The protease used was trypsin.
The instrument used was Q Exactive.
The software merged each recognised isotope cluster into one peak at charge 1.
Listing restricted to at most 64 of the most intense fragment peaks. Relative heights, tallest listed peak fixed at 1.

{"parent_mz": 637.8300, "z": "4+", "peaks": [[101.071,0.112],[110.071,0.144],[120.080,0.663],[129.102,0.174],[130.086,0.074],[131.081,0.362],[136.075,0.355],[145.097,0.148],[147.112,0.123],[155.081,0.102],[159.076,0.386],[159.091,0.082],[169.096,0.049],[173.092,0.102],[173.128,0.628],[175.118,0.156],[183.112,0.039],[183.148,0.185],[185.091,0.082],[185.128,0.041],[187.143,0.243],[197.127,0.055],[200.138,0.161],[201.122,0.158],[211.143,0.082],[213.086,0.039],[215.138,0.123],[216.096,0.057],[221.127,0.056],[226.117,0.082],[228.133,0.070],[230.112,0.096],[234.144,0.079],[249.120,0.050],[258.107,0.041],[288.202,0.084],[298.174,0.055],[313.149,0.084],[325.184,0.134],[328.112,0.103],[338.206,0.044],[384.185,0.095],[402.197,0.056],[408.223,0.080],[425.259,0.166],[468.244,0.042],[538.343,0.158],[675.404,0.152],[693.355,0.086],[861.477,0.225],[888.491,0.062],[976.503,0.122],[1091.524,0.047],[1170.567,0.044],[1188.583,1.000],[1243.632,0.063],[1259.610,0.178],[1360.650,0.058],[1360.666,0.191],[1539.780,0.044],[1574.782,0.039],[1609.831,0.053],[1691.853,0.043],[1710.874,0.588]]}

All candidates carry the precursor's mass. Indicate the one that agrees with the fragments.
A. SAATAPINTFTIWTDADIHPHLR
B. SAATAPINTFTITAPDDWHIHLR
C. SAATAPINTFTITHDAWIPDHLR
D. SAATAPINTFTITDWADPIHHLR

Candidate B, SAATAPINTFTITAPDDWHIHLR. Matched b and y ion counts: 8 for A, 16 for B, 9 for C and 11 for D.

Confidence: high, 99%
Peaks accounted for: {"immonium H": 110.071, "immonium F": 120.080, "a_2": 131.081, "int AT-28": 145.097, "int AT-18": 155.081, "b_2": 159.076, "immonium W": 159.091, "int AP": 169.096, "int AT": 173.092, "y_1": 175.118, "int PI-28": 183.148, "int PD-28": 185.091, "int TI-28": 187.143, "int TI-18": 197.127, "int IN-28": 200.138, "int PI": 211.143, "int PD": 213.086, "int TI": 215.138, "int NT": 216.096, "int TF-28": 221.127, "int IN": 228.133, "b_3": 230.112, "int TF": 249.120, "y_2": 288.202, "b_4-18": 313.149, "int PIN": 325.184, "int PDD": 328.112, "y_5^2": 338.206, "b_5-18": 384.185, "b_5": 402.197, "y_3": 425.259, "y_4": 538.343, "y_5": 675.404, "y_6": 861.477, "y_7": 976.503, "y_8": 1091.524, "y_9-18": 1170.567, "y_9": 1188.583, "y_10": 1259.610, "y_11": 1360.666, "y_13": 1574.782}